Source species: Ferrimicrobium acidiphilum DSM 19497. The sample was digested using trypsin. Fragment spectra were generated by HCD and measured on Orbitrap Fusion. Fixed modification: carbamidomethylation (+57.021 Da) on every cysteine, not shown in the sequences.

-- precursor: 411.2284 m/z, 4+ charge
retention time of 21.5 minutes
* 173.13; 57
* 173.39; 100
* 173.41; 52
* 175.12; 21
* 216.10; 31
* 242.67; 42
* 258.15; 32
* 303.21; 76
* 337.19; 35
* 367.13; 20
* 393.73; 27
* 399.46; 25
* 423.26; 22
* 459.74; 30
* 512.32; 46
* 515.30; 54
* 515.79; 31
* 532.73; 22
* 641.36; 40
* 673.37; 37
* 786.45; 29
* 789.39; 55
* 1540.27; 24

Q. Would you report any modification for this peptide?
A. None to report.

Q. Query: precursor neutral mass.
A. 1640.884 Da, from (m/z − 1.00728) × 4.

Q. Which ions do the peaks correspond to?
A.
303.21: y2
515.30: y4
512.32: b4
641.36: b5
673.37: y6
337.19: y6++
258.15: y4++
216.10: int. SQ
786.45: y7
393.73: y7++
175.12: y1

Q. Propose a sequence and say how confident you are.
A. LRELESQLGTPDKR (very high)

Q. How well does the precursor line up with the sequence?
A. The expected m/z is 411.2284, making the error -0.1 ppm.

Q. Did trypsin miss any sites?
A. Total missed: 2 (after R2 and K13).

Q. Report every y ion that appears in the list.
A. y1, y2, y4, y6 and y7.